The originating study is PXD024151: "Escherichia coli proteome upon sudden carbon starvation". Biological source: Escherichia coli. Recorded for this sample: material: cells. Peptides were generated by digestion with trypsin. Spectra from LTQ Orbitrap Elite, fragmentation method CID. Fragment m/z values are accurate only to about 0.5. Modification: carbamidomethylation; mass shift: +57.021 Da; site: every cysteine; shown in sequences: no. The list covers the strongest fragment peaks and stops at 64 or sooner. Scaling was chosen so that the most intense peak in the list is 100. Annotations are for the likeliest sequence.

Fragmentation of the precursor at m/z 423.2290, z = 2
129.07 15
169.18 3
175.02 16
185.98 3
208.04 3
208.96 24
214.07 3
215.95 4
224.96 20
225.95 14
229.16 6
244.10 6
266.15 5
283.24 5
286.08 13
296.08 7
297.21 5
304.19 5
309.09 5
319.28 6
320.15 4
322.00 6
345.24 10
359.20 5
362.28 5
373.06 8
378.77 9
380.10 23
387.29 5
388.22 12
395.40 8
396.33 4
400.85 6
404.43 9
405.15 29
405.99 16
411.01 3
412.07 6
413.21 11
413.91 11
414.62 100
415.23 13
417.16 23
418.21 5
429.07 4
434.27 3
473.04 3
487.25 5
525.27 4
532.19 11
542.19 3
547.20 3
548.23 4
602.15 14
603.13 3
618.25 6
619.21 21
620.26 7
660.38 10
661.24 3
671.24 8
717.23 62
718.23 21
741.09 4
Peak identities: 175.02 [y1+], 304.19 [y2+], 417.16 [y3+], 532.19 [y4+], 660.38 [y5+], 717.23 [y6+], 185.98 [b2+], 429.07 [b4+], 542.19 [b5+], 671.24 [b6+], 296.08 [b3-H2O+], 412.07 [b4-NH3+], 525.27 [b5-NH3+], 286.08 [a3+ or y2-H2O+], 414.62 [p-H2O++], 418.21 [y3+ isotope], 661.24 [y5+ isotope], 718.23 [y6+ isotope]
Best match: KGQDIER
How sure: 99%
Other contenders: none
Modifications: none
Formula: C34H60N12O13
Calculated mass: 844.4403 Da
Explained intensity: 44%
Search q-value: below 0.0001
Organism: Escherichia coli